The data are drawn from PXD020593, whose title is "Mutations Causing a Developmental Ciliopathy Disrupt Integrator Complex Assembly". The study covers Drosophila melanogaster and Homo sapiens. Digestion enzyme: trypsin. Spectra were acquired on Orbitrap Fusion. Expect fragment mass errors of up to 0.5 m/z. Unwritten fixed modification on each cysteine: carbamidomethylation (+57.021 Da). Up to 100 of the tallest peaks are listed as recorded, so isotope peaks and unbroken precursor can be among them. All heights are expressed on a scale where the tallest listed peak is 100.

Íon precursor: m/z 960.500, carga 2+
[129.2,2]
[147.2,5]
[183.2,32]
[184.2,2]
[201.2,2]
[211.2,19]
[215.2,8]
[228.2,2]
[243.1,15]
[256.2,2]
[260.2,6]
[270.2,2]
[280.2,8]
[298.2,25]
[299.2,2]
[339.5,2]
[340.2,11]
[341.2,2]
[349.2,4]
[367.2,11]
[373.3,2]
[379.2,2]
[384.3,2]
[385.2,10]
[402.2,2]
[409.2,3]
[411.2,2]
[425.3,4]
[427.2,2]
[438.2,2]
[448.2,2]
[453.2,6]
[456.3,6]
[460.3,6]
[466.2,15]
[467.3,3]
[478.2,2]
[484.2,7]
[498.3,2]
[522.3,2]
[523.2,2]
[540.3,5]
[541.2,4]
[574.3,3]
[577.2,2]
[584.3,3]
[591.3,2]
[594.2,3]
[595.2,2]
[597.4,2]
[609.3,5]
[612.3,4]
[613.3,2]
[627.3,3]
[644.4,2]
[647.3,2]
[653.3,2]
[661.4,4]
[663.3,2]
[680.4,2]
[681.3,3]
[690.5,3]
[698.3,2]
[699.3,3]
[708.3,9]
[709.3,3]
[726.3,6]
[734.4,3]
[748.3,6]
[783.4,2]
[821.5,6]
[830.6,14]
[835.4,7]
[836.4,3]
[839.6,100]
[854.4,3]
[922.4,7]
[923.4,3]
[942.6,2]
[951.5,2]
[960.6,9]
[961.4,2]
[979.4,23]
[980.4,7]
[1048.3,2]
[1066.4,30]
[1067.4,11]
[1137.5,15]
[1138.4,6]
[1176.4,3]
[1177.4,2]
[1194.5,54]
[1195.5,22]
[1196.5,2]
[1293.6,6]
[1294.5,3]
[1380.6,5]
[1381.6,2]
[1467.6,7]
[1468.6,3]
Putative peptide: LEPISSVGASGSSSSNSLLK (0.99)
Modified residues: none | Chemical formula: C80H138N22O32 | Cleavages seen: 18 of 19 | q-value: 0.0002 | Protein's organism: Drosophila melanogaster | Precursor neutral mass: 1918.985 Da
Assignments: y1 (147.2), a2 (215.2), b2 (243.1), y2 (260.2), b3 (340.2), y3 (373.3), a4 (425.3), b4 (453.2), y4 (460.3), b5-18 (522.3), b5 (540.3), y5 (574.3), b6-18 (609.3), b6 (627.3), y6 (661.4), a7 (698.3), b7-18 (708.3), b7 (726.3), y16^2 (734.4), y7 (748.3), b8 (783.4), y18-18^2 (830.6), y8 (835.4), y18^2 (839.6), b9 (854.4), y9 (922.4), parent-18^2 (951.5), y10 (979.4), y11 (1066.4), y12 (1137.5), y12 13C (1138.4), y13-18 (1176.4), y13 (1194.5), y13 13C (1195.5), y14 (1293.6), y14 13C (1294.5), y15 (1380.6), y15 13C (1381.6), y16 (1467.6), y16 13C (1468.6)